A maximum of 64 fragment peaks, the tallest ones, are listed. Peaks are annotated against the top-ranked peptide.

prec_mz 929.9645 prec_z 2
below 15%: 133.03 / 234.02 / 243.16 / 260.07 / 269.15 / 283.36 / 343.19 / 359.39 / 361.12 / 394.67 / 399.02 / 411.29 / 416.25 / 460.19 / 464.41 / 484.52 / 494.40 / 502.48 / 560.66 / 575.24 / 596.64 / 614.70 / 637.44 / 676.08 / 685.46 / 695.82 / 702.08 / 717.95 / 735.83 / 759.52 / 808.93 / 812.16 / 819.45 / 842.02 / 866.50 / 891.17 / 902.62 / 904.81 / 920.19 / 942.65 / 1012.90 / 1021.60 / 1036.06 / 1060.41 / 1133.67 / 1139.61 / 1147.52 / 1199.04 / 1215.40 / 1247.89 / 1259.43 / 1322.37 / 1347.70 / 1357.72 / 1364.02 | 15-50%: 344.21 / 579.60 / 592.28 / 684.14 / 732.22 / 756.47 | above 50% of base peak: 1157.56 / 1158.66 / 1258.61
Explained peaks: 243.16 b2+, 684.14 b6-H2O+, 702.08 b6+, 759.52 y16++, 808.93 y17++, 1060.41 y12+, 1139.61 y13-H2O+, 1157.56 y13+, 1158.66 y13+ M+1, 1258.61 y14+, 1259.43 y14+ M+1, 1357.72 y15+
Peptide call: EIVC[+57.0215]VTPPSASGSGPSSVK
Est. probability: 90%
Formula: C78H131N21O29S | Monoisotopic mass: 1857.9142 Da | Precursor mass error: +0.1 ppm | Matched intensity: 37% | Backbone bonds with an ion: 6 of 18 | Protein: Plexin A3 (plxna3, B0S5N4)

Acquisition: The material is from Danio rerio. The sample: material: extracellular vesicles. The peptides result from digestion with trypsin. Measured on LTQ Orbitrap (HCD). MS2 resolution: low (0.5 m/z tolerance).